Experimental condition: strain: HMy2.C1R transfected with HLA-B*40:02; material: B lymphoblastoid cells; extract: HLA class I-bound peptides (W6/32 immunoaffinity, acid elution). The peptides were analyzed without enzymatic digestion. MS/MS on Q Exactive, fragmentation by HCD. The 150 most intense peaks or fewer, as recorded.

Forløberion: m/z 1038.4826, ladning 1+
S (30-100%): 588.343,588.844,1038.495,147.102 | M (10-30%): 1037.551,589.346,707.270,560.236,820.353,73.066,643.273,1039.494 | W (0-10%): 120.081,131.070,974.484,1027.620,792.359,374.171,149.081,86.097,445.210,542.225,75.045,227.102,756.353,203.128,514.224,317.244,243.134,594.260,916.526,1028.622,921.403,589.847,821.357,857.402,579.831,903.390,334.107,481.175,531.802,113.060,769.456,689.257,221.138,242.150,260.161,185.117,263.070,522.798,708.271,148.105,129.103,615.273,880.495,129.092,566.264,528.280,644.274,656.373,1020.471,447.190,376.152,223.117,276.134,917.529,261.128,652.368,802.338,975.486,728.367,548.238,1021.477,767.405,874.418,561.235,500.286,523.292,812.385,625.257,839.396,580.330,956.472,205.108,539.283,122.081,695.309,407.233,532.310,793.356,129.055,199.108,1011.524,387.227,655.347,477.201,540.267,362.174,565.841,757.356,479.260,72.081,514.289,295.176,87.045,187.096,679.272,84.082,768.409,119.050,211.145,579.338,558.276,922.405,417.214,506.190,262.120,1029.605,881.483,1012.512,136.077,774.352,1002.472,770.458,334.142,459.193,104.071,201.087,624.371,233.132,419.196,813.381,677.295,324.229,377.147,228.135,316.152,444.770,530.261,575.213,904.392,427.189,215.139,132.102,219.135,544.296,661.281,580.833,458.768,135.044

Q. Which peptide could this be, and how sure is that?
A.
- PEFADM(ox)ITV, probability 99%

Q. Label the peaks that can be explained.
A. {"72.08": "immonium V", "86.10": "immonium L/I", "120.08": "immonium F", "199.11": "a(2)", "219.14": "y(2)", "227.10": "b(2)", "334.11": "int(ADM(ox))", "334.14": "int(FAD)", "362.17": "int(M(ox)IT)", "374.17": "b(3)", "376.15": "int(DM(ox)I)", "417.21": "a(4)", "445.21": "b(4)", "447.19": "int(ADM(ox)I)", "477.20": "int(DM(ox)IT)", "481.18": "int(FADM(ox))", "542.23": "b(5)-H2O", "560.24": "b(5)", "561.24": "b(5) 13C", "643.27": "b(6)-CH4SO", "644.27": "b(6)-CH4SO 13C", "679.27": "a(6)", "689.26": "b(6)-H2O", "707.27": "b(6)", "708.27": "b(6) 13C", "756.35": "b(7)-CH4SO", "757.36": "b(7)-CH4SO 13C", "792.36": "a(7)", "793.36": "a(7) 13C", "802.34": "b(7)-H2O", "812.39": "y(7)", "813.38": "y(7) 13C", "820.35": "b(7)", "821.36": "b(7) 13C", "857.40": "b(8)-CH4SO", "903.39": "b(8)-H2O", "904.39": "b(8)-H2O 13C", "921.40": "b(8)", "922.41": "b(8) 13C", "974.48": "p-CH4SO", "975.49": "p-CH4SO 13C", "1020.47": "p-H2O", "1021.48": "p-H2O 13C"}

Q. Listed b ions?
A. b2, b3, b4, b5, b6, b7 and b8.

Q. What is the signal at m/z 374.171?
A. The peak at m/z 374.171 is the ion b(3), which here means the first 3 residues (PEF), charge 1+.